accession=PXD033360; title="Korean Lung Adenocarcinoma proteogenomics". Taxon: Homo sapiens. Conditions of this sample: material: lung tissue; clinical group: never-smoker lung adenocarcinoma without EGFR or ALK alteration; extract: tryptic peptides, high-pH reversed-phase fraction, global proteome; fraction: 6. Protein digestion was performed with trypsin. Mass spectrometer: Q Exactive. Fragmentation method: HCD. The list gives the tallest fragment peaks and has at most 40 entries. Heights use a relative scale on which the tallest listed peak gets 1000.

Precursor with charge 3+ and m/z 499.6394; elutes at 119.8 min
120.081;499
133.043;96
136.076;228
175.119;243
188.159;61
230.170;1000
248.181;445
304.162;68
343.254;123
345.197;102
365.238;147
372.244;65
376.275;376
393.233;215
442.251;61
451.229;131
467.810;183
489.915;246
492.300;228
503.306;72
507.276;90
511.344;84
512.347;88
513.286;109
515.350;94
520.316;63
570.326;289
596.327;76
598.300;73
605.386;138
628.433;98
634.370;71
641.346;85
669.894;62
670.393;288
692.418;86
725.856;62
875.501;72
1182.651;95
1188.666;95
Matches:
* (tmt)-YVLSC(cam)LRK(tmt) (confident, 99%)
Modifications: a TMT 6/10/11-plex tag on the N-terminus, carbamidomethylation on C5 and a TMT 6/10/11-plex tag on K8; Formula: C62[13C]8H119N15[15N]2O16S; Calculated monoisotopic mass: 1495.8951 Da; Precursor mass error: +0.9 ppm; Share of listed intensity explained: 42%; Backbone bonds with an ion: 5 of 7; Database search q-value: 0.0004; Residues whose order the peaks leave open: C5-R7
Fragment assignments:
133.043	Imm-C(cam)
136.076	Imm-Y
230.170	cleaved tag
365.238	a1
376.275	y1
393.233	b1
492.300	b2
503.306	y6^2
515.350	y2-NH3
605.386	b3
628.433	y3-NH3
692.418	b4
875.501	y5-NH3